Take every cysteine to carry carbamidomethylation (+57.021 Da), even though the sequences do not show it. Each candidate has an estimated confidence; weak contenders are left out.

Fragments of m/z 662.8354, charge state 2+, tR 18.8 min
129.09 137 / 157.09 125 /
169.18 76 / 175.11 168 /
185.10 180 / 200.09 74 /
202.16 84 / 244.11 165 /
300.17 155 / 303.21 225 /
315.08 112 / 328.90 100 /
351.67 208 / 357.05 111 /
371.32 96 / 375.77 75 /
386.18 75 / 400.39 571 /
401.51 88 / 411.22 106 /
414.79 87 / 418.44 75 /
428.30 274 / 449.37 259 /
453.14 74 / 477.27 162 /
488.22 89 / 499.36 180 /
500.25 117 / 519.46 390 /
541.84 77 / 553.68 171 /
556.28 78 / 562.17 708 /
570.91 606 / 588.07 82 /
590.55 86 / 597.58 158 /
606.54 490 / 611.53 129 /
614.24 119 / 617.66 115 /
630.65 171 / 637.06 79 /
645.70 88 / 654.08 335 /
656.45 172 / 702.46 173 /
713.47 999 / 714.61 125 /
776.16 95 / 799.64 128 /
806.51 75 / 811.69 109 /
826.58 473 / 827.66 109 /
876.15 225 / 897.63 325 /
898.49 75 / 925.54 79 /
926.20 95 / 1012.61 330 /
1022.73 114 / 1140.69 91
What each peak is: 713.47 -> y6+, 570.91 -> y10++, 400.39 -> a4+, 606.54 -> y11++, 826.58 -> y7+, 519.46 -> y4+, 654.08 -> precursor-H2O++, 1012.61 -> y9+, 897.63 -> y8+, 428.30 -> b4+, 449.37 -> y8++, 303.21 -> y2+, 499.36 -> b5+, 185.10 -> b2+, 656.45 -> y5+, 175.11 -> y1+, 714.61 -> y6+ isotope, 1022.73 -> b10+, 827.66 -> y7+ isotope, 411.22 -> b4-NH3+, 1140.69 -> y10+, 898.49 -> y8+ isotope, 806.51 -> b8+
Assignment: LAQDALGHSEQR
Probability: 0.99
Mods: none | Monoisotopic mass: 1323.6531 Da | Mass error: +2.4 ppm | Bond coverage: 10 of 11 | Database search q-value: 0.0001 | Residues the ladder does not order: S9-E10

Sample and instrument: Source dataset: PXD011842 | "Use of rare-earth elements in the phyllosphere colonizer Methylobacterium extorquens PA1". organism=Methylorubrum extorquens PA1. Conditions of this sample: strain: PA1; material: bacterial cells. The digestion used trypsin. Acquisition details: instrument Orbitrap Fusion, fragmentation HCD. Low-resolution MS/MS; allow 0.5 m/z on fragment masses.